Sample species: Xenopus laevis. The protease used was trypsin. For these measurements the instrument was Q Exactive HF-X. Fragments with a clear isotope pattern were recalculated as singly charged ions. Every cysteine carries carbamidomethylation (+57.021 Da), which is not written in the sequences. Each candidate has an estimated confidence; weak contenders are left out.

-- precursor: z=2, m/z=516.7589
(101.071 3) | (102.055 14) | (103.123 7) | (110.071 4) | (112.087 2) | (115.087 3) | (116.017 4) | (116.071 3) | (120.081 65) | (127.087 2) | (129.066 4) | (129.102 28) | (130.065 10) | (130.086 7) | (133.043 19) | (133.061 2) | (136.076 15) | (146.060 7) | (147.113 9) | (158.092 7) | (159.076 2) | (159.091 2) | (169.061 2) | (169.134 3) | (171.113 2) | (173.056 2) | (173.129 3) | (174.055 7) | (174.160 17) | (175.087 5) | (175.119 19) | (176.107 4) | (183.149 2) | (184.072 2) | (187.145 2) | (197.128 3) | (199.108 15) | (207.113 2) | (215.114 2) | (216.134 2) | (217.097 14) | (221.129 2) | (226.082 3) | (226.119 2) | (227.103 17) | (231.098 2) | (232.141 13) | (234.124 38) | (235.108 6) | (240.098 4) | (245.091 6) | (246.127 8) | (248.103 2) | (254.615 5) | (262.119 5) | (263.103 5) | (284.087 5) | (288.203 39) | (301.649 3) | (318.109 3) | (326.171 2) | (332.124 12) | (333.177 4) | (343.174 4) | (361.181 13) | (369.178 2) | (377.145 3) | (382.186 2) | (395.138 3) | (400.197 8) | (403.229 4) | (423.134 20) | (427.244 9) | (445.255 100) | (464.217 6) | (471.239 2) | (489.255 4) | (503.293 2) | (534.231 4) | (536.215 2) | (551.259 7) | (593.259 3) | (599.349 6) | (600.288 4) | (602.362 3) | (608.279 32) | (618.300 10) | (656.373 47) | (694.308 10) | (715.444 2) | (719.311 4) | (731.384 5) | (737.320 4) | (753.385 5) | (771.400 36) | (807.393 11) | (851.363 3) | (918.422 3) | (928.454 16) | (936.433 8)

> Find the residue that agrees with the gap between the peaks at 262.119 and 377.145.
The gap equals 115.026 and corresponds to aspartate (D), which has a residue mass of 115.027.

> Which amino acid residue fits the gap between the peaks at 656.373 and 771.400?
For a gap of 115.027, the match is aspartate (D), with residue mass 115.027.

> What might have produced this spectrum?
NFDGPVDLR
Certainty: secure

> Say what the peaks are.
imm. F 120.08
y6 656.37
y2 288.20
a2 234.12
y7 771.40
y1 175.12
y1-NH3 158.09
b2-NH3 245.09
y5 599.35
b2 262.12
y7-H2O 753.39
y3 403.23
b3 377.15
internal DGPV 369.18
imm. R-NH3 112.09

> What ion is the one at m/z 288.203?
The ion y2 gives the peak at m/z 288.203; it corresponds to the last 2 residues (LR), charge 1+.

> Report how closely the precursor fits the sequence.
Error -0.3 ppm vs. calculated m/z 516.7591.

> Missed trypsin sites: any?
No.